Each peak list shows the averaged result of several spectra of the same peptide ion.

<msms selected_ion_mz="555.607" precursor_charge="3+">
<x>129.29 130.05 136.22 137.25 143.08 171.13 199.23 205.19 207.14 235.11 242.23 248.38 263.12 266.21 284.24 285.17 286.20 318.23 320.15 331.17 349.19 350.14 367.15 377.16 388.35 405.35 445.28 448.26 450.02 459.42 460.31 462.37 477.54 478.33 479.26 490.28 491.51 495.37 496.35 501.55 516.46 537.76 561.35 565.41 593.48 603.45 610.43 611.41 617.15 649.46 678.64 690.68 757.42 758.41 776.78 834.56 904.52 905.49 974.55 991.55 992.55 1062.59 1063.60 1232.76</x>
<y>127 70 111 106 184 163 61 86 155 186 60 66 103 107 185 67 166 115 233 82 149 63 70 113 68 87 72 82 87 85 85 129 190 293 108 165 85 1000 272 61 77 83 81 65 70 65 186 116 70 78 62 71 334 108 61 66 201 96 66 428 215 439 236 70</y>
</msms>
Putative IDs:
- IGDFGLASFFDPNHK - confident, 99%
Explained intensity: 54%
Fragment ions: 171.13 -> b2, 248.38 -> y4++, 266.21 -> y2-H2O, 284.24 -> y2, 286.20 -> b3, 478.33 -> y4-NH3, 479.26 -> y4-NH3 isotope, 490.28 -> b5, 495.37 -> y4, 603.45 -> b6, 610.43 -> y5, 617.15 -> y11++, 690.68 -> y12++, 757.42 -> y6, 758.41 -> y6 isotope, 776.78 -> y14++, 904.52 -> y7, 905.49 -> y7 isotope, 974.55 -> y8-NH3, 991.55 -> y8, 992.55 -> y8 isotope, 1062.59 -> y9, 1063.60 -> y9 isotope, 1232.76 -> y11

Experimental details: Source organism: Zea mays. Fragmentation mode: HCD. Expect fragment mass errors of up to 0.5 m/z.